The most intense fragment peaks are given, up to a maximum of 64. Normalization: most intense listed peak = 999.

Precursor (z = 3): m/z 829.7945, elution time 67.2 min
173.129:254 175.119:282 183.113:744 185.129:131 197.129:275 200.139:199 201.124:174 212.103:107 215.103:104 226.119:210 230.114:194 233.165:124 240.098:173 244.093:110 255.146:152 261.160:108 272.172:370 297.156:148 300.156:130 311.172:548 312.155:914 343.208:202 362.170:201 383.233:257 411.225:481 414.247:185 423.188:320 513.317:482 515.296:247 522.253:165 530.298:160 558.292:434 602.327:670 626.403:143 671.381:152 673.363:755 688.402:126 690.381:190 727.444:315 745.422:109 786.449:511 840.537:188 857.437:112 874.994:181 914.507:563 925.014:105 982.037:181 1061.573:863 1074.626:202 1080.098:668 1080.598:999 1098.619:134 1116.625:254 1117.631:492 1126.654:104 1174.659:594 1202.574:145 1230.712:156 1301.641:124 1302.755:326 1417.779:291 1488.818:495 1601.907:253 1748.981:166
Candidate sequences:
* VTQPVDVFIADKLFQLASTAAPR, probability 99%
Monoisotopic mass: 2486.3533 Da | Precursor error: +3.4 ppm | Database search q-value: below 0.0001 | Protein's organism: Streptomyces peucetius | Stretches of unproven order: V1-T2, P4-V5, D6-V7
Assigned peaks: 173.129 [a2]; 175.119 [y1]; 183.113 [b2-H2O]; 185.129 [IA internal]; 197.129 [PV internal]; 201.124 [b2]; 212.103 [TQ-H2O internal]; 215.103 [VD internal]; 226.119 [QP internal]; 230.114 [TQ internal]; 233.165 [FI-CO internal]; 255.146 [y2-NH3]; 261.160 [FI internal]; 272.172 [y2]; 300.156 [IAD internal]; 311.172 [b3-H2O]; 312.155 [b3-NH3]; 343.208 [y3]; 362.170 [DVF internal]; 411.225 [PVDV internal]; 414.247 [y4]; 515.296 [y5]; 558.292 [PVDVF internal]; 602.327 [y6]; 671.381 [PVDVFI internal]; 673.363 [y7]; 786.449 [y8]; 874.994 [y16^2]; 914.507 [y9]; 982.037 [y18^2]; 1061.573 [y10]; 1080.098 [y20^2]; 1080.598 [y20^2+i]; 1174.659 [y11]; 1302.755 [y12]; 1417.779 [y13]; 1488.818 [y14]; 1601.907 [y15]; 1748.981 [y16]

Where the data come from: The biological material was derived from Streptomyces peucetius subsp. caesius. Peptides were generated by digestion with trypsin. The measurements used Q Exactive HF as the mass spectrometer and HCD for fragmentation.